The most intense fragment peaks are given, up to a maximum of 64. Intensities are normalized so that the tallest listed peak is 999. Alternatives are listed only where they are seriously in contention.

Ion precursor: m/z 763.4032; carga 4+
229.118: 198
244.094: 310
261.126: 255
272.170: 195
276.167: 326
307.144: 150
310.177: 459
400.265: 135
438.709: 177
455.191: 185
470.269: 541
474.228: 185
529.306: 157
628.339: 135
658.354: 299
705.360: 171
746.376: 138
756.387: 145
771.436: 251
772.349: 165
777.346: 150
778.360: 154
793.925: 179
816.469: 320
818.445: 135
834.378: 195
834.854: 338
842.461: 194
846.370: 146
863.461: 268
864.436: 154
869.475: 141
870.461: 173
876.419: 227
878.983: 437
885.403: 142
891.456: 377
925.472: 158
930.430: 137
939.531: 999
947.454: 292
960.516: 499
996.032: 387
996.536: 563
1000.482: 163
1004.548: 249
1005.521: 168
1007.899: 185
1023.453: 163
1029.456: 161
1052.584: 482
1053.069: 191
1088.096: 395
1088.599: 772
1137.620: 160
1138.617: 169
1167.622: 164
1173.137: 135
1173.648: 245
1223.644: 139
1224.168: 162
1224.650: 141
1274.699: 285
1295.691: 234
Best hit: LM[Oxidation]NETTAVALAYGIYKQDLPALEEKPR - 99%
Modified residues: oxidation on M2
Calculated monoisotopic mass: 3049.5794 Da
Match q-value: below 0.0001
Neutral mass: 3049.584 Da
Labelled peaks:
229.118: 198 (int(DL))
244.094: 310 (int(NE))
261.126: 255 (b2)
272.170: 195 (y2)
276.167: 326 (?)
307.144: 150 (?)
310.177: 459 (?)
400.265: 135 (y3)
438.709: 177 (?)
455.191: 185 (?)
470.269: 541 (y8++)
474.228: 185 (?)
529.306: 157 (y4)
628.339: 135 (?)
658.354: 299 (y5)
705.360: 171 (?)
746.376: 138 (?)
756.387: 145 (?)
771.436: 251 (y6)
772.349: 165 (?)
777.346: 150 (b7)
778.360: 154 (?)
793.925: 179 (y13++)
816.469: 320 (?)
818.445: 135 (?)
834.378: 195 (?)
834.854: 338 (?)
842.461: 194 (y7)
846.370: 146 (?)
863.461: 268 (?)
864.436: 154 (?)
869.475: 141 (?)
870.461: 173 (y15-NH3++)
876.419: 227 (b8)
878.983: 437 (y15++)
885.403: 142 (?)
891.456: 377 (?)
925.472: 158 (?)
930.430: 137 (b9-NH3)
939.531: 999 (y8)
947.454: 292 (b9)
960.516: 499 (y16++)
996.032: 387 (y17++)
996.536: 563 (b10-CH4SO)
1000.482: 163 (?)
1004.548: 249 (?)
1005.521: 168 (?)
1007.899: 185 (?)
1023.453: 163 (?)
1029.456: 161 (?)
1052.584: 482 (y18++)
1053.069: 191 (?)
1088.096: 395 (y19++)
1088.599: 772 (y19++ 13C)
1137.620: 160 (y20++)
1138.617: 169 (?)
1167.622: 164 (y10)
1173.137: 135 (y21++)
1173.648: 245 (y21++ 13C)
1223.644: 139 (?)
1224.168: 162 (?)
1224.650: 141 (?)
1274.699: 285 (?)
1295.691: 234 (y11)

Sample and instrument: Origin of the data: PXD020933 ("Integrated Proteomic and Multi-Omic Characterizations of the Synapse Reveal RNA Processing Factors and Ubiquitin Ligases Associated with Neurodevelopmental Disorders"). Species listed for the study: Homo sapiens and Mus musculus. Conditions of this sample: strain: hiPSC-derived induced neurons; material: induced neurons; time: 3 weeks; extract: postsynaptic density fraction. The peptides come from proteins digested with trypsin. Spectra were acquired by HCD fragmentation; the instrument was Q Exactive.